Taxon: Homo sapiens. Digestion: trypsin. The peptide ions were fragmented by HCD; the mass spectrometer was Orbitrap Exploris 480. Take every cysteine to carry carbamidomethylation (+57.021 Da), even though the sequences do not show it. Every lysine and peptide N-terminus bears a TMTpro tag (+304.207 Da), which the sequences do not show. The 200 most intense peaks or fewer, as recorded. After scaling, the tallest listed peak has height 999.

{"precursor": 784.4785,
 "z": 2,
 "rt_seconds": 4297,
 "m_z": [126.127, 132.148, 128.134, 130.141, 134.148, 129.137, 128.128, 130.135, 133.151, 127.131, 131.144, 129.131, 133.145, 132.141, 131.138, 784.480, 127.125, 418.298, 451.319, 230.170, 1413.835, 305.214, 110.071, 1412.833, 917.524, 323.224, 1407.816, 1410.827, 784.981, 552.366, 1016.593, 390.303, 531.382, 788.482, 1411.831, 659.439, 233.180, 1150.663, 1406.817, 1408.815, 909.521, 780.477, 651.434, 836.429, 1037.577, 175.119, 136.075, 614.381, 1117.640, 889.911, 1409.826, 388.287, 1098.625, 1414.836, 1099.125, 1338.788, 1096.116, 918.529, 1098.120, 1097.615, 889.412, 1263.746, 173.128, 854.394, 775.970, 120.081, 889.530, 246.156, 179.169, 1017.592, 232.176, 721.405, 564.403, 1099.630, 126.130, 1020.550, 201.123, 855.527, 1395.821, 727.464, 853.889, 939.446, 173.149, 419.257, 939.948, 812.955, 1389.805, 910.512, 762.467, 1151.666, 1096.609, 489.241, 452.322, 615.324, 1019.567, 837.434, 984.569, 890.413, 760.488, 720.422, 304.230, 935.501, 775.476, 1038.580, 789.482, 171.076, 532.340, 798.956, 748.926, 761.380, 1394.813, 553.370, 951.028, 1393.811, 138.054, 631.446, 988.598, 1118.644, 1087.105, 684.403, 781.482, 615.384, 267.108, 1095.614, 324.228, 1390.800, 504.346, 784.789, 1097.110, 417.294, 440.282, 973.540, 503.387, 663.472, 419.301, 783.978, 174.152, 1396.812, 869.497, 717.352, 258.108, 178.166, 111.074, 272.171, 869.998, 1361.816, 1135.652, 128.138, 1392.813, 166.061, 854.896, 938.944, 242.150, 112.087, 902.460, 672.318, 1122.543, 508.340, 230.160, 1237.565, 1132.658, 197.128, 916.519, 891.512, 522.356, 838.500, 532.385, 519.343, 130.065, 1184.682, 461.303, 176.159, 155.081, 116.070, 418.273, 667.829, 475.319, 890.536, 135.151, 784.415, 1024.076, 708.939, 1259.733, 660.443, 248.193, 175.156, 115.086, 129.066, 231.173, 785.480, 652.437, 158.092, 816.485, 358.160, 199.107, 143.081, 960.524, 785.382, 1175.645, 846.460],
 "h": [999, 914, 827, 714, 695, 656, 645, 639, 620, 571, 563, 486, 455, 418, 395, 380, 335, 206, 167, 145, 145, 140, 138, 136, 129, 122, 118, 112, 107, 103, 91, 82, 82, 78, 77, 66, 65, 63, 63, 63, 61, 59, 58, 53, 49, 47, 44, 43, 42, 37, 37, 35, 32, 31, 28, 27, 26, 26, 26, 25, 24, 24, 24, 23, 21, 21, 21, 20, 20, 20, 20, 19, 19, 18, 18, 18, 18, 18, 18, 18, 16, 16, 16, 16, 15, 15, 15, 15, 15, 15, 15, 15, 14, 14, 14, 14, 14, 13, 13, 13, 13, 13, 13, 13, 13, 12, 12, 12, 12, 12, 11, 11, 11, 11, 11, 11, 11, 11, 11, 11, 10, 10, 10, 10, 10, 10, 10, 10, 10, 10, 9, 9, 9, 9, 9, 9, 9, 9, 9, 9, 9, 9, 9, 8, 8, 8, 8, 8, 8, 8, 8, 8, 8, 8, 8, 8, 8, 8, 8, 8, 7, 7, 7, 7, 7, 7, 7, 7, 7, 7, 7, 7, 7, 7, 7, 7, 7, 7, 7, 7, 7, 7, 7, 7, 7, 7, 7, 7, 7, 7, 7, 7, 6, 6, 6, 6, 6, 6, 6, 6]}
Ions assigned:
m/z 126.127: reporter ion
m/z 126.130: reporter ion
m/z 127.125: reporter ion
m/z 127.131: reporter ion
m/z 128.128: reporter ion
m/z 128.134: reporter ion
m/z 128.138: reporter ion
m/z 129.131: reporter ion
m/z 129.137: reporter ion
m/z 130.135: reporter ion
m/z 130.141: reporter ion
m/z 131.138: reporter ion
m/z 131.144: reporter ion
m/z 132.141: reporter ion
m/z 132.148: reporter ion
m/z 133.145: reporter ion
m/z 133.151: reporter ion
m/z 134.148: reporter ion
m/z 135.151: reporter ion
m/z 305.214: intact tag
m/z 358.160: int EEV
m/z 390.303: a1
m/z 418.298: b1
m/z 419.301: b1 isotope
m/z 451.319: y1
m/z 452.322: y1 isotope
m/z 503.387: a2
m/z 531.382: b2
m/z 532.385: b2 isotope
m/z 552.366: y2
m/z 553.370: y2 isotope
m/z 631.446: a3
m/z 651.434: y3
m/z 652.437: y3 isotope
m/z 659.439: b3
m/z 660.443: b3 isotope
m/z 760.488: a4
m/z 762.467: y4-H2O
m/z 775.476: prec-H2O++
m/z 775.970: prec-NH3++
m/z 780.477: y4
m/z 781.482: y4 isotope
m/z 784.480: prec++
m/z 784.981: prec++ isotope
m/z 785.480: prec++ 2nd isotope
m/z 788.482: b4
m/z 789.482: b4 isotope
m/z 889.530: a5
m/z 890.536: a5 isotope
m/z 891.512: y5-H2O
m/z 909.521: y5
m/z 917.524: b5
m/z 918.529: b5 isotope
m/z 988.598: a6
m/z 1016.593: b6
m/z 1017.592: b6 isotope
m/z 1019.567: y6-H2O
m/z 1020.550: y6-NH3
m/z 1037.577: y6
m/z 1038.580: y6 isotope
m/z 1117.640: b7
m/z 1118.644: b7 isotope
m/z 1132.658: y7-H2O
m/z 1150.663: y7
m/z 1151.666: y7 isotope
First choice: LLQEEVTK
Posterior probability: 99%
Modified residues: only the fixed ones | Molecular formula: C58[13C]14H124N12[15N]4O21 | Calculated monoisotopic mass: 1566.9478 Da | Intensity explained: 81% | Protein match: Periostin (POSTN, Q15063) | Location: 779-786 | Neutral mass: 1566.942 Da | Order not fixed by the main ion series: none